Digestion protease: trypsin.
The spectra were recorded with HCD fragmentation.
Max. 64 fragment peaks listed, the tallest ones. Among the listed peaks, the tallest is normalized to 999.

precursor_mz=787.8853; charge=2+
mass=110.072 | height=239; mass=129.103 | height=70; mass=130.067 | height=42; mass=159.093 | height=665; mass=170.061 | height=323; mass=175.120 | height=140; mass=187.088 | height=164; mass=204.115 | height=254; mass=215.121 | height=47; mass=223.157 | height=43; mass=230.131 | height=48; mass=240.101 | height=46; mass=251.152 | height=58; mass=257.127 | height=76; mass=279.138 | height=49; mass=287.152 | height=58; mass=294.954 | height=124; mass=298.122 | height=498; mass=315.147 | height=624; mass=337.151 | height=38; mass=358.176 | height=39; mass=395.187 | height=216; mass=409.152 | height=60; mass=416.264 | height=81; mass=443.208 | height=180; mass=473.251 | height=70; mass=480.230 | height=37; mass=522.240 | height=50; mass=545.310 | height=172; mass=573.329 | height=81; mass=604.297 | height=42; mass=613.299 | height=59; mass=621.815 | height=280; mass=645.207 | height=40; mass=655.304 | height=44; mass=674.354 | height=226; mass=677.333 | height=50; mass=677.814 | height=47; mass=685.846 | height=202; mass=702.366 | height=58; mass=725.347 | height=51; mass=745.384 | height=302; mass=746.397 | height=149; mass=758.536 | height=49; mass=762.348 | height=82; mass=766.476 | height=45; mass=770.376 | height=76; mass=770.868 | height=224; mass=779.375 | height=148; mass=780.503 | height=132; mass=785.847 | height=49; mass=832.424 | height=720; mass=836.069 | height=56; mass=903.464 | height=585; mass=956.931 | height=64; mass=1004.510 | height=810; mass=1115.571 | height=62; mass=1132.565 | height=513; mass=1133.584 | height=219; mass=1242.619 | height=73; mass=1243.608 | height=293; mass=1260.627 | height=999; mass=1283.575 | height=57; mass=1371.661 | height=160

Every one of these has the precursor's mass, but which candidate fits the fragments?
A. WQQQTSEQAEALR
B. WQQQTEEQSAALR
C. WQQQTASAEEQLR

It's C: WQQQTASAEEQLR. b and y ions matched to peaks: 7 for A, 7 for B and 12 for C.

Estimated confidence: 99%
Identified fragments: {"y1": 175.120, "y3": 416.264, "y4": 545.310, "y5": 674.354, "y6": 745.384, "y7": 832.424, "y8": 903.464, "y9": 1004.510, "y10": 1132.565, "y11": 1260.627, "b2": 315.147, "b3": 443.208, "y11-H2O": 1242.619, "y11-NH3": 1243.608, "y11-H2O^2": 621.815, "y12-NH3": 1371.661, "y12-H2O^2": 685.846, "b2-NH3": 298.122, "b6-H2O": 725.347, "a2": 287.152, "precursor-NH3^2": 779.375, "internal-QQ": 257.127, "internal-QQT": 358.176, "immonium W": 159.093}